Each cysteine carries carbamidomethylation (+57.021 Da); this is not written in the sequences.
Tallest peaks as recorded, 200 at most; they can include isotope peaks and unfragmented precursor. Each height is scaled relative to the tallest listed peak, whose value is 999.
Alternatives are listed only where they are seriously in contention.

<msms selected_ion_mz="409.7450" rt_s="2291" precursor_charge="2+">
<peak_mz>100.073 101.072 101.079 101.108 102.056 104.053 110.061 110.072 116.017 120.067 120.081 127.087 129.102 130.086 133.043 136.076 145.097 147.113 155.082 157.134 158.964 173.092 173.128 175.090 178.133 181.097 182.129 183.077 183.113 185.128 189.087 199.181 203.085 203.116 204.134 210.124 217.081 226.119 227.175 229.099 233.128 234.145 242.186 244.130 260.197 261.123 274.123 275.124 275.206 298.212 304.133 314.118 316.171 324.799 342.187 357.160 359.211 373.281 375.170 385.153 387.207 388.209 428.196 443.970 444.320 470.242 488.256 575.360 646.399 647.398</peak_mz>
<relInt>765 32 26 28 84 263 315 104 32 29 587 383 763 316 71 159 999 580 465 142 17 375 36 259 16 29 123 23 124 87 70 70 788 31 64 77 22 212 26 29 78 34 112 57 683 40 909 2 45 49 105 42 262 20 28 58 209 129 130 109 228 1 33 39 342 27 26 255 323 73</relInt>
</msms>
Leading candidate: ATAMAILK (prob. 99%)
Modifications: none | Formula: C36H67N9O10S | Calculated monoisotopic mass: 817.4732 Da | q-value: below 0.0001
Fragment ions: {"145.097": "a2", "274.123": "int AMA", "203.085": "int AM", "129.102": "y1-H2O", "260.197": "y2", "147.113": "y1", "155.082": "b2-H2O", "173.092": "b2", "444.320": "y4", "646.399": "y6", "130.086": "y1-NH3", "104.053": "M immonium", "316.171": "int MAI", "175.090": "int AM-CO", "575.360": "y5", "387.207": "int AMAI", "226.119": "b3-H2O", "157.134": "int AI-CO", "375.170": "b4", "373.281": "y3", "242.186": "y2-H2O", "304.133": "int TAM", "185.128": "int AI", "647.398": "y6 isotope", "199.181": "int IL-CO", "357.160": "b4-H2O", "244.130": "b3", "298.212": "int AIL", "428.196": "b5-H2O", "101.108": "K immonium", "227.175": "int IL", "275.124": "int AMA isotope", "388.209": "int AMAI isotope"}

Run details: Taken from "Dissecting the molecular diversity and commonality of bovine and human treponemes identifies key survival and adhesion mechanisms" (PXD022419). The sample: material: cell pellet. Protease used: trypsin. The experiment used Q Exactive as its mass spectrometer.